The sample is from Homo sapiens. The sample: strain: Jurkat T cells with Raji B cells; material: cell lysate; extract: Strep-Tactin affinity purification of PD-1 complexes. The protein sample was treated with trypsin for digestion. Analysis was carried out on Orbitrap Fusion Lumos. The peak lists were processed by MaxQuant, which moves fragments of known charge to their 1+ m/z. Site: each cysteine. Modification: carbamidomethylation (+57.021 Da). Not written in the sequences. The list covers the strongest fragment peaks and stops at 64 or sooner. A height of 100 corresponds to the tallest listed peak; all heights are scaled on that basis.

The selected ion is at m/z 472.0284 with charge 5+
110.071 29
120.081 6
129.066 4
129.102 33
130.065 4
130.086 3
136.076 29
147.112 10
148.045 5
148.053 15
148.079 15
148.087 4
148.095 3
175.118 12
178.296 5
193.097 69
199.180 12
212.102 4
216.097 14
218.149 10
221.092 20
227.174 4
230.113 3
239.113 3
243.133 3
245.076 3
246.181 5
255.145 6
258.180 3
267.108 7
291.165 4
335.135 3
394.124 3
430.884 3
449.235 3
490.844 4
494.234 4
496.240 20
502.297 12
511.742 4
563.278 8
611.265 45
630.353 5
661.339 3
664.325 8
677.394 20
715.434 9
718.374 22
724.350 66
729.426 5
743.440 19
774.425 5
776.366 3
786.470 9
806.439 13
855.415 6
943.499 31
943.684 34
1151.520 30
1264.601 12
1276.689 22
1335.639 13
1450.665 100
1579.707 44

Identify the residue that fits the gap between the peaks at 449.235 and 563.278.
The two peaks differ by 114.043; this matches asparagine (N), residue mass 114.043.

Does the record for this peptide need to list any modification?
No.

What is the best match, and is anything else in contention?
RHAEQERDELADEITNSASGK
Estimated confidence: 99%
Alternatives: none found

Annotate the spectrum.
110.071 is immonium H; 129.102 is y1-H2O; 130.086 is y1-NH3; 147.112 is y1; 216.097 is internal-ASG; 239.113 is b4-NH3^2+; 291.165 is y3; 449.235 is y5; 511.742 is b8^2+; 563.278 is y6; 664.325 is y7; 1151.520 is b9; 1264.601 is b10; 1335.639 is b11; 1450.665 is b12; 1579.707 is b13

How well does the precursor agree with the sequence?
That is an error of +0.2 ppm, since the calculated m/z is 472.0283.

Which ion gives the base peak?
The peak at m/z 1450.665 belongs to b12, i.e. the first 12 residues (RHAEQERDELAD), charge 1+.

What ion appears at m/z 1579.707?
m/z 1579.707 is labelled b13, which refers to the first 13 residues (RHAEQERDELADE), charge 1+.